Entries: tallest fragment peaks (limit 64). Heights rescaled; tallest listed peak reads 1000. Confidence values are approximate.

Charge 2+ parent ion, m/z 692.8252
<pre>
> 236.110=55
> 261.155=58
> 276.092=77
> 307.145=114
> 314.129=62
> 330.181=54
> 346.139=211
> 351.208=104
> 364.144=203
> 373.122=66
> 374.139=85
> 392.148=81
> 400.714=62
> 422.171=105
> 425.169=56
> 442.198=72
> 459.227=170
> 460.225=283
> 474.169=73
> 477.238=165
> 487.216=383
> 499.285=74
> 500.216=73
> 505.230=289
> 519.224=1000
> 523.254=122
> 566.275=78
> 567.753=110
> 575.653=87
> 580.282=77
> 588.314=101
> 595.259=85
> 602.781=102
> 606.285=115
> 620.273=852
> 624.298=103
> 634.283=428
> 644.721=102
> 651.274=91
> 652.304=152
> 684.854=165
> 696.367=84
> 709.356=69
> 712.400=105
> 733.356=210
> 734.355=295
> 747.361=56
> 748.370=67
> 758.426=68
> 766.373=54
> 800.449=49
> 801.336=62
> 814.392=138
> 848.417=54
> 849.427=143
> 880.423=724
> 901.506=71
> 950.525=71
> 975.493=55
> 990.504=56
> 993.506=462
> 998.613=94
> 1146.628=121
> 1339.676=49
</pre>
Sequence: EN(deam)FLFLTPDC(cam)K, probable
Modifications: deamidation on N2 and carbamidomethylation on C10; Elemental formula: C63H93N13O20S; Theoretical neutral mass: 1383.6381 Da; Precursor error: -1.6 ppm; Share of listed intensity explained: 54%; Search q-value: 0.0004; Protein match: Kininogen-1 (KNG1, P01042); Protein positions: 209-219; Species: Homo sapiens; Measured neutral mass: 1383.636 Da; Residues the ladder does not order: E1-F3, C10-K11
Assigned peaks: 307.145 [y2], 374.139 [b3-H2O], 392.148 [b3], 422.171 [y3], 474.169 [int. TPDC(cam)], 477.238 [a4], 487.216 [b4-H2O], 505.230 [b4], 519.224 [y4], 523.254 [int. N(deam)FLF], 620.273 [y5], 634.283 [b5-H2O], 652.304 [b5], 733.356 [y6], 848.417 [b7-H2O], 880.423 [y7], 975.493 [y8-H2O], 993.506 [y8]

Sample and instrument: Taxon: Homo sapiens. Digestion of the proteins employed trypsin. The instrument in this experiment was timsTOF Pro. The software merged each recognised isotope cluster into one peak at charge 1.